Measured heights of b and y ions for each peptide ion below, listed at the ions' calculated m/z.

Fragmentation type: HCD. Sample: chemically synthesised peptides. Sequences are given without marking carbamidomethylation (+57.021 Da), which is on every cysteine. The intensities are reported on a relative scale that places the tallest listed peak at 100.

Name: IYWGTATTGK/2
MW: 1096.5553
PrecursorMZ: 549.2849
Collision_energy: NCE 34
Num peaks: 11
147.113 23 y1
204.134 10 y2
277.155 18 b2
305.182 17 y3
406.230 19 y4
477.267 13 y5
520.255 2 b4
578.314 14 y6
635.336 70 y7
821.415 100 y8
984.479 20 y9

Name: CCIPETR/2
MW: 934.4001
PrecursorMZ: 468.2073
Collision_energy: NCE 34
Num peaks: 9
175.119 50 y1
251.635 6 y4 2+
276.167 40 y2
321.069 39 b2
405.209 4 y3
434.153 6 b3
502.262 100 y4
615.346 32 y5
775.377 13 y6

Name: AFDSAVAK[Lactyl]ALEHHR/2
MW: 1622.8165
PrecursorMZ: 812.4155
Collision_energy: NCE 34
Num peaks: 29
175.119 22 y1
219.113 16 b2
312.178 22 y2
334.140 18 b3
421.172 10 b4
449.237 29 y3
481.762 4 y7 2+
492.209 18 b5
517.281 5 y8 2+
566.815 6 y9 2+
578.279 20 y4
591.277 7 b6
602.333 4 y10 2+
645.849 5 y11 2+
662.314 4 b7
691.363 23 y5
703.363 6 y12 2+
762.401 49 y6
776.897 1 y13 2+
862.430 2 b8
933.468 2 b9
962.517 46 y7
1033.554 100 y8
1132.622 46 y9
1203.659 14 y10
1290.691 12 y11
1312.653 1 b12
1405.718 12 y12
1449.712 1 b13

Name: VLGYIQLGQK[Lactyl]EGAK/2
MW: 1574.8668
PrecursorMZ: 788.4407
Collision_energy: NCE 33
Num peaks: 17
147.113 13 y1
213.160 51 b2
218.150 4 y2
270.181 49 b3
275.171 21 y3
404.214 18 y4
433.245 23 b4
546.329 4 b5
604.330 24 y5
732.389 10 y6
789.410 100 y7
902.494 62 y8
1030.553 45 y9
1143.637 47 y10
1306.700 6 y11
1363.722 37 y12
1476.806 2 y13

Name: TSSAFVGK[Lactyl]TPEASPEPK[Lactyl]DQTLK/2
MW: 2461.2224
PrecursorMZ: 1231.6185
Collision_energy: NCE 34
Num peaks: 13
147.113 6 y1
347.156 14 b4
361.245 7 y3
489.303 16 y4
494.225 14 b5
604.330 11 y5
901.499 100 y7
1127.594 66 y9
1214.626 48 y10
1285.663 20 y11
1414.706 7 y12
1511.759 67 y13
1612.807 10 y14

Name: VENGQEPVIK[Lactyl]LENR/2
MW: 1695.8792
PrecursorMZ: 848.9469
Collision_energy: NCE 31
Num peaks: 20
175.119 12 y1
229.118 15 b2
289.162 9 y2
400.183 5 b4
418.204 13 y3
520.809 7 y8 2+
531.289 19 y4
585.330 2 y9 2+
731.405 24 y5
761.891 1 b13 2+
844.489 17 y6
943.557 3 y7
966.489 1 b9
1040.610 100 y8
1166.605 2 b10
1169.652 12 y9
1279.689 1 b11
1297.711 2 y10
1354.733 2 y11
1408.732 1 b12

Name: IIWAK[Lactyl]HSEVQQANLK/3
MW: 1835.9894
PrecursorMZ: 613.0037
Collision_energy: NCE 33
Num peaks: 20
147.113 23 y1
227.175 37 b2
260.197 15 y2
374.240 20 y3
445.277 21 y4
484.292 2 b4
573.336 18 y5
577.302 26 y10 2+
677.360 36 y11 2+
701.394 19 y6
712.878 41 y12 2+
800.462 18 y7
805.918 100 y13 2+
862.460 11 y14 2+
929.505 16 y8
1016.537 61 y9
1037.542 3 b8
1153.596 53 y10
1353.712 7 y11
1424.749 5 y12